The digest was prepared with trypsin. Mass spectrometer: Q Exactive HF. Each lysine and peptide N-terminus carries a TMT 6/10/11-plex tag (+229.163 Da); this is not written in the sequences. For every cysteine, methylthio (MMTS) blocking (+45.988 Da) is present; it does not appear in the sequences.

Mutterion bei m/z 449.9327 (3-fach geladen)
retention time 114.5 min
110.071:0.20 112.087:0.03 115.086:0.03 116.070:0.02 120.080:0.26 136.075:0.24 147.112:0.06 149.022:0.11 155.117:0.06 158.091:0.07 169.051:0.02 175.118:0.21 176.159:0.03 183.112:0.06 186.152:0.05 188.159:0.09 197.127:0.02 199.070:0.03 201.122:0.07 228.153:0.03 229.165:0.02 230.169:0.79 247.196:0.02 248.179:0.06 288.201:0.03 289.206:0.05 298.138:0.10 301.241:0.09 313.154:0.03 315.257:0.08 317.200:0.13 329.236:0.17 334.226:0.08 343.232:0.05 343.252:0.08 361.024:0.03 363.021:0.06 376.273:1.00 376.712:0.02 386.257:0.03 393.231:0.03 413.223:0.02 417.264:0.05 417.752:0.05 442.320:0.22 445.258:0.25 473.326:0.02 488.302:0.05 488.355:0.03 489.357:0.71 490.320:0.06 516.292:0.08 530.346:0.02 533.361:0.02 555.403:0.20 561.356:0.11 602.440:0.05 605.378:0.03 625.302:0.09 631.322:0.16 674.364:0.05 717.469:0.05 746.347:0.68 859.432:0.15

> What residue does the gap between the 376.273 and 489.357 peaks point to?
gap=113.084; residue=leucine or isoleucine (L/I); residue mass=113.084

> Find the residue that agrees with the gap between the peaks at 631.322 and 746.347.
The interval measures 115.025 and matches aspartate (D), residue mass 115.027.

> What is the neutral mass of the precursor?
Subtract 1.00728 from the m/z and multiply the result by 3: 1346.776 Da.

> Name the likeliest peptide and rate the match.
SQADDLLK (confidence 0.99)

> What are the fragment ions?
y1: 376.27
y2: 489.36
y3: 602.44
y4: 717.47
b1: 317.20
b2: 445.26
b3: 516.29
b4: 631.32
b5: 746.35
b6: 859.43
a1: 289.21
a2: 417.26
a3: 488.30
tag ion: 230.17

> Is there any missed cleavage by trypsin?
No site was missed.

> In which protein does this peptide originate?
Dystrophin (Dmd, P11530, Rattus norvegicus), residues 1885 to 1892.

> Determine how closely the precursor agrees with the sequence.
The error is -3.6 ppm, given a calculated m/z of 449.9343.

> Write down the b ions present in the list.
b1, b2, b3, b4, b5 and b6.